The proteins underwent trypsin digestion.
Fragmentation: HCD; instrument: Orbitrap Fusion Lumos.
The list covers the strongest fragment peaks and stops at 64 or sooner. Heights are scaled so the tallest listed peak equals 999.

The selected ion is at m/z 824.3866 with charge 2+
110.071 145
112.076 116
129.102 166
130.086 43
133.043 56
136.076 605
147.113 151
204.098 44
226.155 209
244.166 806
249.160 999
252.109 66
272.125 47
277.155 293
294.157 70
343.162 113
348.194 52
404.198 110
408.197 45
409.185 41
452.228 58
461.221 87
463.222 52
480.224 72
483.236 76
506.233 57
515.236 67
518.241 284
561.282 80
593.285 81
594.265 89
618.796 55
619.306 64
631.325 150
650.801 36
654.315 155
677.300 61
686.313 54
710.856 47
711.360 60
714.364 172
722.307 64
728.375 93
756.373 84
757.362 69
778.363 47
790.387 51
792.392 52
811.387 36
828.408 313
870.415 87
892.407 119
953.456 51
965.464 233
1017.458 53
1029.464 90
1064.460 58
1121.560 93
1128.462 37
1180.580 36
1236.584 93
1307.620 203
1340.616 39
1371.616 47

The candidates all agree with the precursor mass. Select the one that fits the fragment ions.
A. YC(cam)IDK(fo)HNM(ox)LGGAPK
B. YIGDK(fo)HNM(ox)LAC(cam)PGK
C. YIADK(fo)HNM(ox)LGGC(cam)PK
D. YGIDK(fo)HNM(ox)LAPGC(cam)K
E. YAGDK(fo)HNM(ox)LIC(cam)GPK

The peptide is YIADK(fo)HNM(ox)LGGC(cam)PK (C). The number of matched b and y ions is 2 for A, 5 for B, 21 for C, 2 for D and 3 for E.

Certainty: 0.90
Marked peaks: y1 147.113, y2 244.166, y3 404.198, y4 461.221, y5 518.241, y6 631.325, y7 778.363, y8 892.407, y9 1029.464, y9(2+) 515.236, y10(2+) 593.285, y11(2+) 650.801, y12 1371.616, y12(2+) 686.313, b2 277.155, b3 348.194, b4 463.222, b5 619.306, b6 756.373, b7 870.415, b8 1017.458, y1-H2O 129.102, y1-NH3 130.086, y2-H2O 226.155, y7-CH4SO 714.364, y8-CH4SO 828.408, y9-CH4SO 965.464, y9-CH4SO(2+) 483.236, y10-CH4SO 1121.560, y10-CH4SO(2+) 561.282, y11-CH4SO 1236.584, y11-CH4SO(2+) 618.796, y12-CH4SO 1307.620, y12-CH4SO(2+) 654.315, b8-CH4SO 953.456, b11-CH4SO 1180.580, b12-CH4SO 1340.616, a2 249.160, a6 728.375, precursor-CH4SO(2+) 792.392, int HN 252.109, int DK(fo) 272.125, int K(fo)H 294.157, int ADK(fo) 343.162, int DK(fo)H 409.185, int ADK(fo)H 480.224, Imm-H 110.071, Imm-C(cam) 133.043, Imm-Y 136.076